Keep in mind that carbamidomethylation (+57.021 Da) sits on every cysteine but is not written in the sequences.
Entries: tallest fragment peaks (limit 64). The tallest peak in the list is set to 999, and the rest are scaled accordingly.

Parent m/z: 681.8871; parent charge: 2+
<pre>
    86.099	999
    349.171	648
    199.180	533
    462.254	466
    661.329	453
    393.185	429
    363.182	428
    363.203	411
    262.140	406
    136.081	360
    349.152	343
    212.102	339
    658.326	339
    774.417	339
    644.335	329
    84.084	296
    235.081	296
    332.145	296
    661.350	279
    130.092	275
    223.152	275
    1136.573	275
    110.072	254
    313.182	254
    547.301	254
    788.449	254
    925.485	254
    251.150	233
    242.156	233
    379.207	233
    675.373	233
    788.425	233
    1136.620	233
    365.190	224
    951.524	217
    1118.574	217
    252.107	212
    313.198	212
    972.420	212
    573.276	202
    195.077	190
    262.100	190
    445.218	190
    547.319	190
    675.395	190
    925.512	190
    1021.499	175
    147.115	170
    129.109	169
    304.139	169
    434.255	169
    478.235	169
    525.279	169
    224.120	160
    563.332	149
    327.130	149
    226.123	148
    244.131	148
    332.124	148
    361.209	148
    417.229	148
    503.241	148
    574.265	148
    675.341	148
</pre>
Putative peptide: IIPNHLQAITDK
Certainty: 50%
Could also be: IIPNHIQAITDK, 50%
Precursor neutral mass: 1361.760 Da
Peak identities for the first candidate:
ion	m/z
immonium L/I	86.10
a2	199.18
y3	363.18
y2	262.14
immonium H	110.07
y5	547.30
y7	788.45
int HLQ	379.21
y6	675.37
y10	1136.62
y10-H2O	1118.57
y8	925.51
y1	147.12
y2-H2O	244.13

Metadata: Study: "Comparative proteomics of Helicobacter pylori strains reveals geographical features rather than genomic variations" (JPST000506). Recorded for this sample: organism: Helicobacter pylori. Proteolytic enzyme: trypsin.